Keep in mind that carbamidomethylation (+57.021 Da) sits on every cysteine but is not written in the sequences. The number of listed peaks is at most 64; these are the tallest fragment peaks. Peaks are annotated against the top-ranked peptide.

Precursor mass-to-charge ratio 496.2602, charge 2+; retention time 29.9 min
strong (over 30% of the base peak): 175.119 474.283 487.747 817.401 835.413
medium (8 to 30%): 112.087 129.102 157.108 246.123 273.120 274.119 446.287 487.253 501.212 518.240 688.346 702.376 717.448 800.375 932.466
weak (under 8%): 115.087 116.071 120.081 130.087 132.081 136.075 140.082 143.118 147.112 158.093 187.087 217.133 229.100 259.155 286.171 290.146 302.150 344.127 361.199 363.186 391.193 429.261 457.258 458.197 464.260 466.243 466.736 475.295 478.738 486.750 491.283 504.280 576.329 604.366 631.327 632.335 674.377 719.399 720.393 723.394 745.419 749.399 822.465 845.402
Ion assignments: {"175.119": "y1+", "290.146": "y2+", "518.240": "y4+", "631.327": "y5+", "688.346": "y6+", "835.413": "y7+", "361.199": "b3+", "474.283": "b4+", "286.171": "b5++", "702.376": "b6+", "817.401": "b7+", "157.108": "y1-H2O+", "158.093": "y1-NH3+", "273.120": "y2-NH3+", "501.212": "y4-NH3+", "457.258": "b4-NH3+", "800.375": "b7-NH3+", "446.287": "a4+", "674.377": "a6+", "487.253": "precursor-H2O++", "487.747": "precursor-NH3++", "229.100": "int(PM)", "344.127": "int(PMD)", "112.087": "immonium R-NH3", "120.081": "immonium F"}
Best hit: RFGIPMDR, very high, 99%
PTMs: none; Theoretical neutral mass: 990.5069 Da; Mass error: -1.1 ppm; Matched intensity: 72%; Cleavages seen: 7 of 7; Neutral mass: 990.506 Da

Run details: Which fragmentation method? HCD. Sample: chemically synthesised peptides.